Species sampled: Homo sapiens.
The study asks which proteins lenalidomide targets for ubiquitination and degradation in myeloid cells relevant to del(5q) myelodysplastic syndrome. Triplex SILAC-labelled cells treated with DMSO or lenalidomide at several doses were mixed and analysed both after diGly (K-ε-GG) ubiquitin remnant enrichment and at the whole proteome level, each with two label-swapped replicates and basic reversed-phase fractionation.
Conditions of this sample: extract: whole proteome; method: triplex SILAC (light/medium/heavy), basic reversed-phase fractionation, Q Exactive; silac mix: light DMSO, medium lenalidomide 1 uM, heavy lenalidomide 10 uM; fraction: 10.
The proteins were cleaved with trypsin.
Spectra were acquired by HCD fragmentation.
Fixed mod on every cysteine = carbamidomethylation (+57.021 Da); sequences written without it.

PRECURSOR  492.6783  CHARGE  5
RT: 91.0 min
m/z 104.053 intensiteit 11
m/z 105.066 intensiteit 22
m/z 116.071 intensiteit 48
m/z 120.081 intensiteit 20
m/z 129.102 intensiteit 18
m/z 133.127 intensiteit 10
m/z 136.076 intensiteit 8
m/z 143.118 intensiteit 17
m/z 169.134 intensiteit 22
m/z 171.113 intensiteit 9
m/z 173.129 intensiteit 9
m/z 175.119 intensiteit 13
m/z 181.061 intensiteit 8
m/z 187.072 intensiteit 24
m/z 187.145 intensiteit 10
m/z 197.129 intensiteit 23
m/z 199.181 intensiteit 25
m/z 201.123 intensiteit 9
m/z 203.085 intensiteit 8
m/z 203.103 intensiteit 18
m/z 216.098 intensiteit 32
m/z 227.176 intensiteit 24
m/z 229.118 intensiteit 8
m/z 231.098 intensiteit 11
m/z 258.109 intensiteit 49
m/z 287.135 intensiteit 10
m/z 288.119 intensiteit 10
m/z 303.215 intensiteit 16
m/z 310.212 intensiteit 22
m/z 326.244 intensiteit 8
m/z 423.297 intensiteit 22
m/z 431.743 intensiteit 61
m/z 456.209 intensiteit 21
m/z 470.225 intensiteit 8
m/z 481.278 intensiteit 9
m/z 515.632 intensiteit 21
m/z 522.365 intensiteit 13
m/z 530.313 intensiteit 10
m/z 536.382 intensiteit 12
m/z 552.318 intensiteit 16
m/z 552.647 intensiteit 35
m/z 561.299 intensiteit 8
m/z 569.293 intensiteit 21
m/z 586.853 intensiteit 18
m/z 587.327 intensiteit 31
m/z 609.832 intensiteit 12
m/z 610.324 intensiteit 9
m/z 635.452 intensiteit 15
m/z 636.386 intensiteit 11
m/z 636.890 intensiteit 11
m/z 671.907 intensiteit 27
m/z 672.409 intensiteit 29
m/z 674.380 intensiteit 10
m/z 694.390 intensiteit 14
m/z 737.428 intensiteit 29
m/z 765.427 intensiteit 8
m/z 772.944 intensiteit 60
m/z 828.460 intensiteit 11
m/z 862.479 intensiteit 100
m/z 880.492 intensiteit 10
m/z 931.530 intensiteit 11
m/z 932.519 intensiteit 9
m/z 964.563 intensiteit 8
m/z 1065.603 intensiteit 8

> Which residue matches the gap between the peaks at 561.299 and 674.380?
The spacing of 113.081 matches leucine or isoleucine (L/I), whose residue mass is 113.084.

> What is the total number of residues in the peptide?
Number of residues: 22.

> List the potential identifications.
TEGLSVLSQAMAVIKEKIEEKR
How sure: 0.99
Close rivals: nothing close

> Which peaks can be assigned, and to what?
* 772.944 = y13^2
* 587.327 = y15^3
* 672.409 = y11^2 isotope
* 737.428 = y12^2
* 671.907 = y11^2
* 569.293 = b6-H2O
* 515.632 = y13^3
* 203.103 = a2
* 586.853 = y9^2
* 303.215 = y2
* 175.119 = y1
* 636.890 = y10^2 isotope
* 828.460 = y14-NH3^2
* 931.530 = y7
* 231.098 = b2
* 636.386 = y10^2
* 104.053 = imm. M
* 530.313 = y8^2
* 288.119 = b3
* 674.380 = y5
* 287.135 = int(SQA)
* 880.492 = y15^2
* 561.299 = y4
* 470.225 = b5-H2O

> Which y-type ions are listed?
y1, y2, y4, y5, y7, y8, y9, y10, y11, y12, y13 and y15.

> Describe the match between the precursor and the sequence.
The theoretical value, m/z 492.6766, yields a relative error of +3.5 ppm.

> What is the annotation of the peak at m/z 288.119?
mz=288.119; ion=b3; description=the first 3 residues (TEG), charge 1+

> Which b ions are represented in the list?
b2 and b3.